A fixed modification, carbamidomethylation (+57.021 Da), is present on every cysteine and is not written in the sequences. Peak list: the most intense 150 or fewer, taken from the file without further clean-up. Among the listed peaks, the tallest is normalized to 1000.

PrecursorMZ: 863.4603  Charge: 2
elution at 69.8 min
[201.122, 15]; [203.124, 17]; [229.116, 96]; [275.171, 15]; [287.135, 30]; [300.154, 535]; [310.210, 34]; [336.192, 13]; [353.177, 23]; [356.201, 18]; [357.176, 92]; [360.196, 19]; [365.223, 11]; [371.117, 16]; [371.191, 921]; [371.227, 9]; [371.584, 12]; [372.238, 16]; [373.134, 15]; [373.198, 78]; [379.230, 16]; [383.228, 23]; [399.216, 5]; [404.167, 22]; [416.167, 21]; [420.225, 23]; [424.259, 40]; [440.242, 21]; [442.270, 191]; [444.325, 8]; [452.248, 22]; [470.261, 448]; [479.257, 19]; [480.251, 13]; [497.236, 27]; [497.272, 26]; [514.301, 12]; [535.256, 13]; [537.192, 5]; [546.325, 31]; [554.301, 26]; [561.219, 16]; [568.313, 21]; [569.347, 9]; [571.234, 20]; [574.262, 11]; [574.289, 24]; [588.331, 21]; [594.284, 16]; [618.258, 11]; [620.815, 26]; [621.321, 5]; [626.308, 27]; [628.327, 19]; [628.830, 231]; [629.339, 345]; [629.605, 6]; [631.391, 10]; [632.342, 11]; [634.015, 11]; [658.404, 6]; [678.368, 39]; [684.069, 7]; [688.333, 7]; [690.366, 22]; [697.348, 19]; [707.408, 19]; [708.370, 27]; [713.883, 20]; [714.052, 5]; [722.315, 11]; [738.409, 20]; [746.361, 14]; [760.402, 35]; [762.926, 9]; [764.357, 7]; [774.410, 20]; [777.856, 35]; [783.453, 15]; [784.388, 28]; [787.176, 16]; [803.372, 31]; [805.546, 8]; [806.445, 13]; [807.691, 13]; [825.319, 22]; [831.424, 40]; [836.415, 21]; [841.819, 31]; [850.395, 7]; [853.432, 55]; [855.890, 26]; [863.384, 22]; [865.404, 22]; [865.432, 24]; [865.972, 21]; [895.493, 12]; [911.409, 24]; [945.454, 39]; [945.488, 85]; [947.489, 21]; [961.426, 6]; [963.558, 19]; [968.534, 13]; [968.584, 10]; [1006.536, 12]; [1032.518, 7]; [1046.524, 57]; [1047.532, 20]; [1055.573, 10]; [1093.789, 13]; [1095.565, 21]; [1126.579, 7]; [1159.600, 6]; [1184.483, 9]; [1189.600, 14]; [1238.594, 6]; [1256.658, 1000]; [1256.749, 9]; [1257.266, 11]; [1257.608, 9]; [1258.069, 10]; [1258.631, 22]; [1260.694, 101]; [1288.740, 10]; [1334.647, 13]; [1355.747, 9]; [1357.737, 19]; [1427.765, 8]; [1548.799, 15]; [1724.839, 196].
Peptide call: DIAAVPITNAESALQGR [firm]
Calculated mass: 1724.9057 Da
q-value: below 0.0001
Order not fixed by the main ion series: D1-I2, S12-L14, Q15-R17
Interpreted peaks: 1256.658 (y12); 371.191 (b4); 300.154 (b3); 470.261 (b5); 628.830 (y12(2+)); 229.116 (b2); 945.488 (y9); 1046.524 (y10); 831.424 (y8); 678.368 (y13(2+)); 760.402 (y7); 310.210 (internal VPI); 287.135 (internal TNA); 497.272 (internal PITNA); 353.177 (b4-H2O); 452.248 (b5-H2O); 1095.565 (b11); 1047.532 (y10 isotope); 713.883 (y14(2+)); 360.196 (y3); 201.122 (a2); 895.493 (b9); 1355.747 (y13); 1159.600 (y11)

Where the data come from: The material is from Flavobacterium johnsoniae. Recorded for this sample: medium: CYE medium. The proteins had been digested by trypsin. Data acquired on timsTOF Pro.